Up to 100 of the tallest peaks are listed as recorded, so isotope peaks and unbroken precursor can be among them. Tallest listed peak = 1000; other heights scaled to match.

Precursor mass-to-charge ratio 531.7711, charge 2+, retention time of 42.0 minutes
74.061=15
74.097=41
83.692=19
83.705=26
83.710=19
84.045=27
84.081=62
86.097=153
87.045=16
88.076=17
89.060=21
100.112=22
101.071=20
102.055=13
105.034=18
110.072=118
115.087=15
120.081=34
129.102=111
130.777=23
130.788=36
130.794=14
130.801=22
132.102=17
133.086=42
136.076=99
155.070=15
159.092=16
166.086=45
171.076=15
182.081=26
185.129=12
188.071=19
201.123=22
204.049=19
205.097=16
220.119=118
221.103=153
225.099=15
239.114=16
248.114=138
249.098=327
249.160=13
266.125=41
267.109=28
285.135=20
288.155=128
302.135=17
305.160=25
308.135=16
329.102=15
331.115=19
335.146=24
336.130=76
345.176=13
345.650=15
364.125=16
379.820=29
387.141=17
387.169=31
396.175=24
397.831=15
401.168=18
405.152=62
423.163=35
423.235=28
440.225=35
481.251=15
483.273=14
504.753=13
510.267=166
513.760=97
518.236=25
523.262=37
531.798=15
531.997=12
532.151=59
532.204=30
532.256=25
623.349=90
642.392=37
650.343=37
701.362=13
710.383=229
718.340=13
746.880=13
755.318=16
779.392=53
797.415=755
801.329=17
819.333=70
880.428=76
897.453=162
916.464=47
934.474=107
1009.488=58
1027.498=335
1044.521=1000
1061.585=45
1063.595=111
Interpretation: QHSSLSTRF
Confidence: near certain, 99%
Mods: none
Calculated mass: 1061.5254 Da
Explained intensity: 45%
Cleavages seen: 7 of 8
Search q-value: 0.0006
From protein: Thioredoxin domain-containing protein 15 (TXNDC15, Q96J42)
Peaks accounted for:
166.086,y1
423.235,y3
510.267,y4
623.349,y5
710.383,y6
797.415,y7
934.474,y8
266.125,b2
897.453,b8
305.160,y2-NH3
916.464,y8-H2O
248.114,b2-H2O
249.098,b2-NH3
335.146,b3-H2O
336.130,b3-NH3
423.163,b4-NH3
880.428,b8-NH3
440.225,b8-H2O++
101.071,a1
201.123,int. SL
225.099,int. HS
288.155,int. SSL
74.061,imm. T
84.045,imm. Q-NH3
86.097,imm. L/I
110.072,imm. H
120.081,imm. F

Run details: Source organism: Homo sapiens. Sample conditions: material: lung tumor tissue; clinical group: non-small cell lung carcinoma; extract: MHC class I immunoprecipitation (W6/32), eluted peptides. Digestion protocol: none (no protease). Mass spectrometer: orbitrap.